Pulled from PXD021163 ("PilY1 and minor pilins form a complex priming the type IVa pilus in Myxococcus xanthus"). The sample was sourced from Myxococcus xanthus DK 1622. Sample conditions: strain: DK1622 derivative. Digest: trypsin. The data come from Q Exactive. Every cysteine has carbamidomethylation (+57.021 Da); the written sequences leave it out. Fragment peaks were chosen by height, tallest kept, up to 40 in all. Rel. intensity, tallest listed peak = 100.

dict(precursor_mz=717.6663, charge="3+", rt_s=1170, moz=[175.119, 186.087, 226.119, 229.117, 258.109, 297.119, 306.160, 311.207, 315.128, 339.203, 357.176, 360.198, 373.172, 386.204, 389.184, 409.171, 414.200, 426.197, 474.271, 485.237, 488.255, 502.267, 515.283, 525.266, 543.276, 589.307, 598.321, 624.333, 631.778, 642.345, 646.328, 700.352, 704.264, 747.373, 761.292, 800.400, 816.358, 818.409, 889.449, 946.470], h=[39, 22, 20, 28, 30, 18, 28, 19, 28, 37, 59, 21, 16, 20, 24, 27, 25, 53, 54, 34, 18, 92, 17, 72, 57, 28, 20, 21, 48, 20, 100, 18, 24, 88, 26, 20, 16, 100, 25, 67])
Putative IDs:
1) YPAGIPSSSCGQGAATGTQGQR (99%)
Modifications: only the fixed ones | Monoisotopic mass: 2149.9811 Da | Error: -1.9 ppm | Share of listed intensity explained: 52% | Cleavages seen: 11 of 21 | Protein: Lactonizing lipase (MXAN_5522, Q1D108) | Taxon: Myxococcus xanthus | Precursor neutral mass: 2149.977 Da | Residues whose order the peaks leave open: Y1-G4, P6-Q12, G20-Q21
Peak identities:
y_8: 818.41
y_6: 646.33
b_5: 502.27
y_7: 747.37
y_10: 946.47
a_5: 474.27
y_1: 175.12
internal-PAGI: 339.20
y_5: 589.31
y_9: 889.45
b_4: 389.18
internal-GQ: 186.09
y_3: 360.20
internal-PAG: 226.12
y_8-H2O: 800.40
y_4: 488.26
y_17-H2O(2+): 816.36